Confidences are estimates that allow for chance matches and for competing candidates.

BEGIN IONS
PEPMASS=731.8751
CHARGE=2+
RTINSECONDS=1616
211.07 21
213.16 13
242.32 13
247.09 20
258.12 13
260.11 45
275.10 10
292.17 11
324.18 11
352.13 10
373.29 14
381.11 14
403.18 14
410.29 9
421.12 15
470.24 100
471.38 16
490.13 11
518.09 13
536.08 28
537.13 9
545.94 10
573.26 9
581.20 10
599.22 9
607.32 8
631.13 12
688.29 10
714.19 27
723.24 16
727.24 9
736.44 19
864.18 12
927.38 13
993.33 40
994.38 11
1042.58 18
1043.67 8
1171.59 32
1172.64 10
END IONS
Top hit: KYEDAEQEPLLK 0.99
PTMs: none | Elemental formula: C65H103N15O23 | Intensity explained: 66% | Bonds covered: 9 of 11 | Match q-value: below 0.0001 | Neutral mass: 1461.736 Da
Fragment matches: 260.11 y2; 275.10 b2-17; 292.17 b2; 373.29 y3; 403.18 b3-18; 421.12 b3; 470.24 y4; 471.38 y4 isotope; 518.09 b4-18; 536.08 b4; 537.13 b4 isotope; 581.20 y5-18; 599.22 y5; 607.32 b5; 727.24 y6; 864.18 b7; 927.38 y8; 993.33 b8; 994.38 b8 isotope; 1042.58 y9; 1043.67 y9 isotope; 1171.59 y10; 1172.64 y10 isotope

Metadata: The sample is from Bacillus subtilis subsp. subtilis NCIB 3610 = ATCC 6051 = DSM 10. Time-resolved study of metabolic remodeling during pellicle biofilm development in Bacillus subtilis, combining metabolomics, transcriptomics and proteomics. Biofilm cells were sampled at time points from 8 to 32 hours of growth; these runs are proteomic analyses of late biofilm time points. The sample: strain: NCIB 3610; material: pellicle biofilm cells; time: 28 h. Cleavage enzyme: trypsin. The fragments were produced by HCD. Fragments were measured at unit resolution, so match them within 0.5 m/z.